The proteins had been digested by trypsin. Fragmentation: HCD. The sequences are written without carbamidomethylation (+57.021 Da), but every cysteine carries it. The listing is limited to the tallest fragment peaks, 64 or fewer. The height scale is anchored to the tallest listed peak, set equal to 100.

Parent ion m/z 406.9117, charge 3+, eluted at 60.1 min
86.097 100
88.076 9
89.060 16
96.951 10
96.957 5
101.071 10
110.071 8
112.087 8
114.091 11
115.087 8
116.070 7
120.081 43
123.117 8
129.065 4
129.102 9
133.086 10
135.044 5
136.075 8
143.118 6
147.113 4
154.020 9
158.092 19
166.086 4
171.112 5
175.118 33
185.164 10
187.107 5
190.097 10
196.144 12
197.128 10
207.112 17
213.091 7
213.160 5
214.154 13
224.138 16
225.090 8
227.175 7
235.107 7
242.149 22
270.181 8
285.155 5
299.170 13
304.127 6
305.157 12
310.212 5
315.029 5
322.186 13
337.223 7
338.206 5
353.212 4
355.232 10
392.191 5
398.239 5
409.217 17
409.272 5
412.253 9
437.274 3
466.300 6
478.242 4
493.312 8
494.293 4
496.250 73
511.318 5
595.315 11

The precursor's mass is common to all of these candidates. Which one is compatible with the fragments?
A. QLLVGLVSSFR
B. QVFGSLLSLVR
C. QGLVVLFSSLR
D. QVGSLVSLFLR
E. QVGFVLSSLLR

A - QLLVGLVSSFR.

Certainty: very high, 99%
Labelled peaks: immonium L/I at 86.097; a1 at 101.071; immonium R-NH3 at 112.087; immonium F at 120.081; internal-GL-CO at 143.118; y1-NH3 at 158.092; internal-GL at 171.112; y1 at 175.118; internal-LV-CO at 185.164; internal-VS at 187.107; internal-SF-CO at 207.112; internal-LV at 213.160; a2 at 214.154; b2-H2O at 224.138; internal-LL at 227.175; internal-SF at 235.107; b2 at 242.149; internal-LVG at 270.181; y2-NH3 at 305.157; y2 at 322.186; b3-H2O at 337.223; b3-NH3 at 338.206; b3 at 355.232; y3-NH3 at 392.191; y3 at 409.217; b4-NH3 at 437.274; y4-H2O at 478.242; b5-H2O at 493.312; b5-NH3 at 494.293; y4 at 496.250; b5 at 511.318; y5 at 595.315